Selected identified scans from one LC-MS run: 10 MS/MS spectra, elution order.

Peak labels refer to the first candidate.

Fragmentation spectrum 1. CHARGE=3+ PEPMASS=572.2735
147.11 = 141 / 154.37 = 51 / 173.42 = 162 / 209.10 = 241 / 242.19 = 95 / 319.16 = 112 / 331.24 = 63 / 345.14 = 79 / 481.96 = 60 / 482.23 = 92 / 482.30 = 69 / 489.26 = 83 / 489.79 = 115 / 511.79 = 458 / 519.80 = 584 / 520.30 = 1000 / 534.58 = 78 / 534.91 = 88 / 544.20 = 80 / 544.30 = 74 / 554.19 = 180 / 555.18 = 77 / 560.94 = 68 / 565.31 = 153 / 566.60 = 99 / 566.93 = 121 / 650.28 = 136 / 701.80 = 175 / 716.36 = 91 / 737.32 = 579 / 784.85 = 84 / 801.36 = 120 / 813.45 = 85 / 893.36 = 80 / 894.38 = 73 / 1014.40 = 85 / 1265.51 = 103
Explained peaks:
147.11 → y1+ +K
319.16 → y3+ +GD
489.26 → y5+ +GI
650.28 → y6+ +C[+58.0055]
893.36 → y8+ +NE
701.80 → y12++
737.32 → y13++ +A
801.36 → y14++ +K
534.58 → y14+++
242.19 → b2+ +LK
565.31 → b5+ +AHD
784.85 → b14++
566.60 → parent-NH3+++
534.91 → y14+++ isotope
566.93 → parent-NH3+++ isotope
Rank 1: LKAHDEKNEC[+58.0055]GIGDK (90%)
Protein match: Small ribosomal subunit protein uS17 (rpsQ, A0ABV1D8T2)
Protein positions: 45-59

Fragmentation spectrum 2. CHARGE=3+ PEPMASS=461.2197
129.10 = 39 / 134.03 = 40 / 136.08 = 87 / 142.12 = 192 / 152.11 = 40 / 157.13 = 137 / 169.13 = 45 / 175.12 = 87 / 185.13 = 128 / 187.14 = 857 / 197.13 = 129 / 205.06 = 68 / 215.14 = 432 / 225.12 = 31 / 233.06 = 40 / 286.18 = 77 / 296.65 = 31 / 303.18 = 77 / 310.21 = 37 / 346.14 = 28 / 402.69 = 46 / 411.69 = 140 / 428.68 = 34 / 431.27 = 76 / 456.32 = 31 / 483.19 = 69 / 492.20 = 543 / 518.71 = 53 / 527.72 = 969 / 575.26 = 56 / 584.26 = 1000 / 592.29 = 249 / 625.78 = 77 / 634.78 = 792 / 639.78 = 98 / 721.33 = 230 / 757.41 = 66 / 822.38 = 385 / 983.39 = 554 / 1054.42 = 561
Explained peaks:
175.12 → y1+ +R
303.18 → y2+ +Q
431.27 → y3+ +K
592.29 → y4+ +C[+58.0055]
296.65 → y4++
721.33 → y5+ +E
822.38 → y6+ +T
411.69 → y6++
983.39 → y7+ +C[+58.0055]
492.20 → y7++
1054.42 → y8+ +A
527.72 → y8++
584.26 → y9++ +L
634.78 → y10++ +T
215.14 → b2+ +IT
575.26 → y4-NH3+
402.69 → y6-H2O++
483.19 → y7-H2O++
518.71 → y8-H2O++
625.78 → y10-H2O++
197.13 → b2-H2O+
310.21 → b3-H2O+
187.14 → a2+
157.13 → internal-LA-CO
185.13 → internal-LA
205.06 → internal-AC[+58.0055]-CO
233.06 → internal-AC[+58.0055]
286.18 → internal-TLA
346.14 → internal-LAC[+58.0055]
Rank 1: ITLAC[+58.0055]TEC[+58.0055]KQR (90%)

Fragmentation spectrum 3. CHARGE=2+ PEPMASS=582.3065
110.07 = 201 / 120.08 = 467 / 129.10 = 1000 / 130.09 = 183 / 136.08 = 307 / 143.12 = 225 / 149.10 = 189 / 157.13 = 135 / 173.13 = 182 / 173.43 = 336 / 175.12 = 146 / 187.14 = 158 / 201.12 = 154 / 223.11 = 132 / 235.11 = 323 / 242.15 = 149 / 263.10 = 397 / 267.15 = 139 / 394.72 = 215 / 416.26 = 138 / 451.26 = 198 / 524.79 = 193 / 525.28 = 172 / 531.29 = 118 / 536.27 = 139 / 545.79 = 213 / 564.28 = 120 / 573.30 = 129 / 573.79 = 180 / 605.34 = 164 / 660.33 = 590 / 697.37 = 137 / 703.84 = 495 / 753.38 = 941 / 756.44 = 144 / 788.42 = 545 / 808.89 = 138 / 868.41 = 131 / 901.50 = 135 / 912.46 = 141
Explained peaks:
175.12 → y1+ +R
416.26 → y3+ +IQ
531.29 → y4+ +D
660.33 → y5+ +E
788.42 → y6+ +K
394.72 → y6++
901.50 → y7+ +I
451.26 → y7++
524.79 → y8++ +F
263.10 → b2+ +DF
235.11 → a2+
573.30 → parent-H2O++
573.79 → parent-NH3++
120.08 → F immonium
Rank 1: DFIKEDIQR (99%)
Mass error: +0.2 ppm
Intensity explained: 37%
Protein match: CDP-glycerol--glycerophosphate glycerophosphotransferase (ABID13_002329, A0ABV2FXC7)
Protein positions: 433-441

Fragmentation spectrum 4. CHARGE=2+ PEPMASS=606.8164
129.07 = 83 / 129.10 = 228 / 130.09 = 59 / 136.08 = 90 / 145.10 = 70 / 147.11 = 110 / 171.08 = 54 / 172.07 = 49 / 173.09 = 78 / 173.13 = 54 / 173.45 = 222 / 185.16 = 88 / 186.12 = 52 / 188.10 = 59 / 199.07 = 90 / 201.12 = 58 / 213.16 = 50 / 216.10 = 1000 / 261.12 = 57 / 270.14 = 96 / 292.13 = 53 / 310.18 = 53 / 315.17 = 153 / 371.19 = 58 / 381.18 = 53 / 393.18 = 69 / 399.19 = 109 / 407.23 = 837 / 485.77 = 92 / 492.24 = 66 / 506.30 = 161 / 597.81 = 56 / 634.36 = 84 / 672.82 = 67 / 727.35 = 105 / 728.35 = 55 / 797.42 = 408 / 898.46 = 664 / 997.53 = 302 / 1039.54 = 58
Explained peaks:
147.11 → y1+ +K
310.18 → y2+ +Y
407.23 → y3+ +P
506.30 → y4+ +V
634.36 → y5+ +Q
797.42 → y6+ +Y
898.46 → y7+ +T
997.53 → y8+ +V
216.10 → b2+ +TN
315.17 → b3+ +V
129.10 → y1-H2O+
130.09 → y1-NH3+
199.07 → b2-NH3+
399.19 → b4-NH3+
188.10 → a2+
597.81 → parent-H2O++
173.13 → internal-VT-CO
201.12 → internal-VT
261.12 → internal-PY
292.13 → internal-YQ
393.18 → internal-TYQ
492.24 → internal-VTYQ
136.08 → Y immonium
Rank 1: TNVTYQVPYK (99%)
Mass error: -0.3 ppm
Intensity explained: 78%
Protein match: Alpha-1,4 glucan phosphorylase (glgP, A0AA41K4X0)
Protein positions: 160-169

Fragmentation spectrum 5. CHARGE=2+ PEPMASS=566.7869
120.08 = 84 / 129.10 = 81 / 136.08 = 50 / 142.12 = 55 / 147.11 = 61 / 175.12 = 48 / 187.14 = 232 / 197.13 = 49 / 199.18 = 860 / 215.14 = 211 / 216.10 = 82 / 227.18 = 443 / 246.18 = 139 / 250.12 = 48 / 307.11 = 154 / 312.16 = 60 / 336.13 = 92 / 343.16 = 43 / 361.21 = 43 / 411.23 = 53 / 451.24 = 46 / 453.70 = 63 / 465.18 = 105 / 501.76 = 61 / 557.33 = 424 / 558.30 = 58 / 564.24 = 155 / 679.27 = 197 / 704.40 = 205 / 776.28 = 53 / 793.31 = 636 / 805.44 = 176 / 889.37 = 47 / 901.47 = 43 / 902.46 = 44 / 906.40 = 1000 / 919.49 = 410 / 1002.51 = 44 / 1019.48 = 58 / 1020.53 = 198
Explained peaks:
175.12 → y1+ +R
336.13 → y2+ +C[+58.0055]
465.18 → y3+ +E
564.24 → y4+ +V
679.27 → y5+ +D
793.31 → y6+ +N
906.40 → y7+ +I
453.70 → y7++
1019.48 → y8+ +I
227.18 → b2+ +LI
776.28 → y6-NH3+
889.37 → y7-NH3+
199.18 → a2+
343.16 → internal-IND
Rank 1: LIINDVEC[+58.0055]R (90%)
Likely co-fragmented peptide: ITNTFPVDVK, 2+, precursor 567.31. Ions: y1+ 147.11, b2+ 215.14, y2+ 246.18, y3+ 361.21, y5+ 557.33, y6+ 704.40, y7+ 805.44, y8+ 919.49, y9+ 1020.53

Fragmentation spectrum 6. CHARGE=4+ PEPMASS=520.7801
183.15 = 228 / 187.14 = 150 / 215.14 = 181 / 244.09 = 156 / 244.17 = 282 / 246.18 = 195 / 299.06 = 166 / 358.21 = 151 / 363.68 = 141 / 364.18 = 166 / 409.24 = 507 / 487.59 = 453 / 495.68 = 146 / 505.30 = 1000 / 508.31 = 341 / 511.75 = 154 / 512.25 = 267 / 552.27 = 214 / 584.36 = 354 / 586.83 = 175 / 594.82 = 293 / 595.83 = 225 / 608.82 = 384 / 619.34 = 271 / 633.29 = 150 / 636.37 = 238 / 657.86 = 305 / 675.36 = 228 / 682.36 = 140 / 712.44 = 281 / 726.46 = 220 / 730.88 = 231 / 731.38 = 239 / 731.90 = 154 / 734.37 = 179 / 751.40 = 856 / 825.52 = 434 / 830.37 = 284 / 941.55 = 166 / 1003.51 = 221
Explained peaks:
246.18 → y2+ +VK
409.24 → y3+ +Y
508.31 → y4+ +V
636.37 → y5+ +Q
751.40 → y6+ +D
712.44 → b6+
552.27 → b9++ +ETC[+58.0055]
608.82 → b10++ +L
619.34 → y5-NH3+
734.37 → y6-NH3+
Rank 1: VNKELKETC[+58.0055]LLDQVYVK (90%)
Protein match: Elongation factor Ts (tsf, A0A3E2VHR4)
Protein positions: 241-257

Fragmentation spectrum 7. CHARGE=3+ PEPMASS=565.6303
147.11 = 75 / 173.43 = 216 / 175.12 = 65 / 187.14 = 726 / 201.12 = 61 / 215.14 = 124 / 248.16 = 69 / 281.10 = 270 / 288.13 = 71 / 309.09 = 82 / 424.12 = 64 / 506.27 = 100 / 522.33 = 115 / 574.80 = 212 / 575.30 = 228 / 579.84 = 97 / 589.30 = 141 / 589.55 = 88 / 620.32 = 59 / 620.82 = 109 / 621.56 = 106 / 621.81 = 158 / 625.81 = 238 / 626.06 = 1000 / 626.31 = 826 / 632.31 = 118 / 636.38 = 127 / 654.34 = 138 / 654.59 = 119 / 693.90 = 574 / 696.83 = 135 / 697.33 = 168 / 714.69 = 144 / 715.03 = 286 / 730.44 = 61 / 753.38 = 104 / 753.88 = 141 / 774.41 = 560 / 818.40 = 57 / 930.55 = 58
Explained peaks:
147.11 → y1+ +K
248.16 → y2+ +T
522.33 → y9++
579.84 → y10++ +D
636.38 → y11++ +I
693.90 → y12++ +D
774.41 → y13++ +C[+58.0055]
309.09 → b2+ +FC[+58.0055]
424.12 → b3+ +D
281.10 → a2+
Rank 1: FC[+58.0055]DIDKIGRDIITK (90%)

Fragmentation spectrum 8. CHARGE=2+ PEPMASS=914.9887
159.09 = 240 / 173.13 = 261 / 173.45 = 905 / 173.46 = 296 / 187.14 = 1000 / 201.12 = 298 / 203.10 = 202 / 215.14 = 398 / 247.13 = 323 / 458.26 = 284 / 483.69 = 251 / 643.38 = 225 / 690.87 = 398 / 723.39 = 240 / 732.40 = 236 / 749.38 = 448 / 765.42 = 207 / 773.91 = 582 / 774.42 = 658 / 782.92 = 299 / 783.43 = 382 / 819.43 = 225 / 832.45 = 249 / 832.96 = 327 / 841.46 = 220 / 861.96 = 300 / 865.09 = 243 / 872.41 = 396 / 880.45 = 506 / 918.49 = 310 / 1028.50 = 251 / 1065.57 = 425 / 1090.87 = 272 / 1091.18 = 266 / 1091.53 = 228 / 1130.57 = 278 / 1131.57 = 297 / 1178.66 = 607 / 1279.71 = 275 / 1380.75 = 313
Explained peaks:
247.13 → y2+ +VE
215.14 → b2+ +TI
458.26 → b4+ +KD
643.38 → b6+ +GK
918.49 → b8+ +FQ
1065.57 → b9+ +F
1178.66 → b10+ +L
1279.71 → b11+ +T
1380.75 → b12+ +T
690.87 → b12++
841.46 → b15++ +TTV
732.40 → b13-H2O++
782.92 → b14-H2O++
783.43 → b14-NH3++
832.45 → b15-H2O++
832.96 → b15-NH3++
187.14 → a2+
173.13 → internal-TV-CO
201.12 → internal-TV
203.10 → internal-TT
Rank 1: TIKDGKFQFLTTTTVE (99%)
Mass error: +0.6 ppm
Intensity explained: 50%

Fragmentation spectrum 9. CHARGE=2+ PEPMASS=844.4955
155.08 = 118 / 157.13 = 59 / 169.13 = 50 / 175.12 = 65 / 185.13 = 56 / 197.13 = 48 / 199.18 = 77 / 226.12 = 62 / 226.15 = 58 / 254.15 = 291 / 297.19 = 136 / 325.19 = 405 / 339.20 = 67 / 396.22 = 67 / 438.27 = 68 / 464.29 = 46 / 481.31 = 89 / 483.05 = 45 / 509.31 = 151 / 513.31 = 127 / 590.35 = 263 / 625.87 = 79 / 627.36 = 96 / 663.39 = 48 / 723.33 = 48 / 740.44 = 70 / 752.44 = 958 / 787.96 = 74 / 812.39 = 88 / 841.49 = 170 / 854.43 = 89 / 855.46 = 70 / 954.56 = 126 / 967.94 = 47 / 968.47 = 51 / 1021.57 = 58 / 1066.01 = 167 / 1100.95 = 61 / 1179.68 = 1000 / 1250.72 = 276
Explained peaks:
175.12 → y1+ +R
513.31 → y4+ +PQL
627.36 → y5+ +N
740.44 → y6+ +L
841.49 → y7+ +T
954.56 → y8+ +I
1179.68 → y10+ +PQ
590.35 → y10++
1250.72 → y11+ +A
625.87 → y11++
752.44 → y14++ +PGV
787.96 → y15++ +A
185.13 → b2+ +IA
339.20 → b4+ +PG
438.27 → b5+ +V
509.31 → b6+ +A
157.13 → a2+
481.31 → a6+
155.08 → internal-PG
226.12 → internal-PQ
254.15 → internal-PGV
325.19 → internal-LNP
396.22 → internal-VAPQ
Rank 1: IAPGVAPQITLNPQLR (99%)
Mass error: -1.0 ppm
Intensity explained: 80%
Protein match: DUF3696 domain-containing protein (CLOSTASPAR_00632, C0CUU3)
Protein positions: 197-212

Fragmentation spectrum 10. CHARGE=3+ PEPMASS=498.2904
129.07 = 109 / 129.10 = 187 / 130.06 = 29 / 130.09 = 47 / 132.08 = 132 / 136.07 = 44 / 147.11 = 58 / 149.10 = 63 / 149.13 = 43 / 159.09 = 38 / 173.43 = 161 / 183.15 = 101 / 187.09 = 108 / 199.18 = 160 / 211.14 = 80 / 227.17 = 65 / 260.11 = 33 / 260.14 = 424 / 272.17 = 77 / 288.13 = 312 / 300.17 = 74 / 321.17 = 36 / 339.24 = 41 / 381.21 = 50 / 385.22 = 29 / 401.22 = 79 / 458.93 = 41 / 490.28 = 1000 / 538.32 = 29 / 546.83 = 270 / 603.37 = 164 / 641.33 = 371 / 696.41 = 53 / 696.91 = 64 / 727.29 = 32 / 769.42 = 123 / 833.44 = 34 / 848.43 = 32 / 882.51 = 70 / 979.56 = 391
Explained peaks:
147.11 → y1+ +K
381.21 → y3+ +SF
641.33 → y5+ +PY
321.17 → y5++
769.42 → y6+ +K
385.22 → y6++
882.51 → y7+ +L
979.56 → y8+ +P
490.28 → y8++
546.83 → y9++ +L
603.37 → y10++ +L
696.41 → y11++ +W
288.13 → b2+ +TW
401.22 → b3+ +L
129.10 → y1-H2O+
130.09 → y1-NH3+
538.32 → y9-NH3++
260.14 → a2+
183.15 → internal-LP-CO
199.18 → internal-LL-CO
211.14 → internal-LP
227.17 → internal-LL
272.17 → internal-WL-CO
300.17 → internal-WL
339.24 → internal-PLK
136.07 → Y immonium
159.09 → W immonium
696.91 → y11++ isotope
Rank 1: TWLLPLKPYSFK (99%)
Mass error: +0.3 ppm
Intensity explained: 84%
Protein match: Chromosomal replication initiator protein DnaA (dnaA, C0CT02)
Protein positions: 29-40

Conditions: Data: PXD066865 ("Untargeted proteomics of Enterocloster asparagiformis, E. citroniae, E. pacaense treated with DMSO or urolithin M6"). Experimental condition: material: cell lysate; treatment: vehicle (DMSO); time: 4 h. Protease used: trypsin. The data come from Orbitrap Fusion.